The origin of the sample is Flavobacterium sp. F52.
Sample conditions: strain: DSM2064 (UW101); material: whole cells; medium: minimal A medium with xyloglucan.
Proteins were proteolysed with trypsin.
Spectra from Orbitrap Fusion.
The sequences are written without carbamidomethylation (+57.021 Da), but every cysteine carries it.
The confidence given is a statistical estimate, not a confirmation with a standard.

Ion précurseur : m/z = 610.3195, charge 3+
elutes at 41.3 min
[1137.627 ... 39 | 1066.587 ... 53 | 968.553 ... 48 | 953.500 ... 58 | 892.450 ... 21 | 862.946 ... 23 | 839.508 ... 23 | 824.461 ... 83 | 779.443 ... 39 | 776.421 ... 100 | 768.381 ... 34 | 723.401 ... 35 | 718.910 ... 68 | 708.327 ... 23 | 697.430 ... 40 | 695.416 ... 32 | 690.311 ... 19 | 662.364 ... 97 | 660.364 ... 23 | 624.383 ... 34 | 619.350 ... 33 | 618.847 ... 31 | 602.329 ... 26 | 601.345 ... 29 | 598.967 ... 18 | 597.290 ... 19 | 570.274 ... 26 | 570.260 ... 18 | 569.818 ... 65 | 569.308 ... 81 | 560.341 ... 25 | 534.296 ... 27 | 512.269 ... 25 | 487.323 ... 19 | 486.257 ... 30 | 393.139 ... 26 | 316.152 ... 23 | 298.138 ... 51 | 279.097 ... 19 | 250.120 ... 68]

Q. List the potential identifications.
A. NYDLSVALEEAHQLVK - high, 99%

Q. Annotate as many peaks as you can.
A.
250.120  a2
279.097  internal-YD
298.138  internal-DLS-H2O
316.152  internal-DLS
393.139  b3
487.323  y4
569.308  y10++
618.847  y11++
619.350  y11++ isotope
624.383  y5
662.364  y12++
695.416  y6
718.910  y13++
776.421  y14++
824.461  y7
953.500  y8
1066.587  y9
1137.627  y10